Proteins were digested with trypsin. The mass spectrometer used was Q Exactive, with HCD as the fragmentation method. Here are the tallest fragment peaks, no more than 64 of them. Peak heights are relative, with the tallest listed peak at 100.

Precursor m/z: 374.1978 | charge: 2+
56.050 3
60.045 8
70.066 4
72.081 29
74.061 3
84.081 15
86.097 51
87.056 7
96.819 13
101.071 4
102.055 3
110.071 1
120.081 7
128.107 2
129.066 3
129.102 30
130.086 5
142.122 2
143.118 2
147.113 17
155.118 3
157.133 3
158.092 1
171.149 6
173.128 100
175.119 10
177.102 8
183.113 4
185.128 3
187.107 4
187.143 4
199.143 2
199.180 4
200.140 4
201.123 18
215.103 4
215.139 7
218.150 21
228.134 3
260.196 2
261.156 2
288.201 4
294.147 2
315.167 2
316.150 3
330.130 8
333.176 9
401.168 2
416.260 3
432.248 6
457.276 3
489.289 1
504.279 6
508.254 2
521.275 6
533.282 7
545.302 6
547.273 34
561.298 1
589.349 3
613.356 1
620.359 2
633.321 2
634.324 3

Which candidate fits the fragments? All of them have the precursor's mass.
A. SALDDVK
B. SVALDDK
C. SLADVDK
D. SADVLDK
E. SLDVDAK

Option E. b and y ions matched: 1 for A, 3 for B, 3 for C, 1 for D and 7 for E.

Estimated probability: 99%
Assigned peaks: a1 60.05; imm(V) 72.08; imm(K-NH3) 84.08; imm(L/I) 86.10; y1-H2O 129.10; y1-NH3 130.09; y1 147.11; a2 173.13; b2-H2O 183.11; int. DV-CO 187.11; y2-H2O 200.14; b2 201.12; int. DV 215.10; y2 218.15; y3-H2O 315.17; b3 316.15; int. DVD 330.13; y3 333.18; int. DVDA 401.17; y4 432.25; y5 547.27